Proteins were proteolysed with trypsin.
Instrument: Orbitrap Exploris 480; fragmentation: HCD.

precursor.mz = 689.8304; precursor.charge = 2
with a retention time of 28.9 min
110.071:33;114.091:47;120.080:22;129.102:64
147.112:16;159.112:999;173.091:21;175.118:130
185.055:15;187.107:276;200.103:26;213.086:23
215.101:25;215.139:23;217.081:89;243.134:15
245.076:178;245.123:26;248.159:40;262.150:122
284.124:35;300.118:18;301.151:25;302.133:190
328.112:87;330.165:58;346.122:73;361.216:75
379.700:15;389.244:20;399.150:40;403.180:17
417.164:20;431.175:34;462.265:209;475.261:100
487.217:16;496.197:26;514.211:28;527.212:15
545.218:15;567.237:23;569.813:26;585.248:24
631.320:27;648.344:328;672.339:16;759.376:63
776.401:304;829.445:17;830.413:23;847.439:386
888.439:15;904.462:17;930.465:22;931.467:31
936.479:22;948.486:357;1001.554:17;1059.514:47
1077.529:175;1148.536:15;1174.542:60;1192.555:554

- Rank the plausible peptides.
  SVDETAQWTVSR (confident, 99%)

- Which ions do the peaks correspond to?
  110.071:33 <?>;114.091:47 <?>;120.080:22 <?>;129.102:64 <?>
147.112:16 <?>;159.112:999 <a2>;173.091:21 <internal TA>;175.118:130 <y1>
185.055:15 <?>;187.107:276 <b2>;200.103:26 <internal AQ>;213.086:23 <?>
215.101:25 <internal VD>;215.139:23 <?>;217.081:89 <internal DE-CO>;243.134:15 <?>
245.076:178 <internal DE>;245.123:26 <y2-NH3>;248.159:40 <?>;262.150:122 <y2>
284.124:35 <b3-H2O>;300.118:18 <?>;301.151:25 <internal TAQ>;302.133:190 <b3>
328.112:87 <internal DET-H2O>;330.165:58 <?>;346.122:73 <internal DET>;361.216:75 <y3>
379.700:15 <y6-H2O++>;389.244:20 <?>;399.150:40 <?>;403.180:17 <a4>
417.164:20 <?>;431.175:34 <b4>;462.265:209 <y4>;475.261:100 <?>
487.217:16 <?>;496.197:26 <?>;514.211:28 <b5-H2O>;527.212:15 <?>
545.218:15 <?>;567.237:23 <?>;569.813:26 <?>;585.248:24 <b6-H2O>
631.320:27 <y5-NH3>;648.344:328 <y5>;672.339:16 <?>;759.376:63 <y6-NH3>
776.401:304 <y6>;829.445:17 <?>;830.413:23 <y7-NH3>;847.439:386 <y7>
888.439:15 <?>;904.462:17 <?>;930.465:22 <?>;931.467:31 <y8-NH3>
936.479:22 <?>;948.486:357 <y8>;1001.554:17 <?>;1059.514:47 <y9-H2O>
1077.529:175 <y9>;1148.536:15 <?>;1174.542:60 <y10-H2O>;1192.555:554 <y10>

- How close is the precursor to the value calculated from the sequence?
  theoretical_mz=689.8335; error=-4.5 ppm.

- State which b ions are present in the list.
  b2, b3 and b4.

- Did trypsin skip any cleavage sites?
  No, none.